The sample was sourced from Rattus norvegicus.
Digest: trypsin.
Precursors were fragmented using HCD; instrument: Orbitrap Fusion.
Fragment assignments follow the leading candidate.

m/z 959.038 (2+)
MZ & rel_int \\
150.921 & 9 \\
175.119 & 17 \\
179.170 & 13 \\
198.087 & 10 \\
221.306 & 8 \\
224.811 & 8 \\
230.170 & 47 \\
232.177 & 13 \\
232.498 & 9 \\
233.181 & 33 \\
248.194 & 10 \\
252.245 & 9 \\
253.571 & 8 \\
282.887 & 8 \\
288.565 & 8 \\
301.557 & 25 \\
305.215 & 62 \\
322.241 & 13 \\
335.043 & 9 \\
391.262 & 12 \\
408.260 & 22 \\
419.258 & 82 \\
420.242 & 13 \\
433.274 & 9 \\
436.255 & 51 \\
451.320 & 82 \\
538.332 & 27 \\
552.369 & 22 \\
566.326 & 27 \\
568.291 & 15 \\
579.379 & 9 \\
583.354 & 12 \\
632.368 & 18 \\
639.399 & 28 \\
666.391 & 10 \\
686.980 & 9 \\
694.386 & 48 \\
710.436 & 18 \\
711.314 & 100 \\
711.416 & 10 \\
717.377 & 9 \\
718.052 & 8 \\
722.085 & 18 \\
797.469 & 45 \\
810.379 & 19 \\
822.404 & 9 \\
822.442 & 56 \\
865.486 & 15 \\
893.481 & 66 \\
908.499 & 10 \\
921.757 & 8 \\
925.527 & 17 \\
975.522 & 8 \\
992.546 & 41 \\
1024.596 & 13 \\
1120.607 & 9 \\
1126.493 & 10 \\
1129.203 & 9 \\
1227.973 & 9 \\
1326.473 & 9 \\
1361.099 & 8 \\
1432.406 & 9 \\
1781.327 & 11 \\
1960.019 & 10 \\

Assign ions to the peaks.
y1 +K(+304.21) (451.320), y2 +T (552.369), y3 +S (639.399), y4 +A (710.436), y5 +S (797.469), y6 +Q (925.527), y7 +V (1024.596), b1 +(+304.21)-N (419.258), b2 +F (566.326), b3 +Q (694.386), b4 +Q (822.442), b5 +A (893.481), b6 +V (992.546), b7 +Q (1120.607), y6-NH3 (908.499), b6-NH3 (975.522), a1 (391.262), a2 (538.332), a3 (666.391), a5 (865.486), cleaved tag (305.215)

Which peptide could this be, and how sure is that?
(+304.21)-NFQQAVQSASTK(+304.21) (99%)

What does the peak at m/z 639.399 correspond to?
At m/z 639.399: y3, corresponding to the last 3 residues (STK), charge 1+.

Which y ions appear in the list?
y1, y2, y3, y4, y5, y6 and y7.

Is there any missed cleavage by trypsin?
No missed sites.

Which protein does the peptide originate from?
Tumor protein p53 binding protein, 2 (Tp53bp2, A0A8I6AMB5), residues 624 to 635.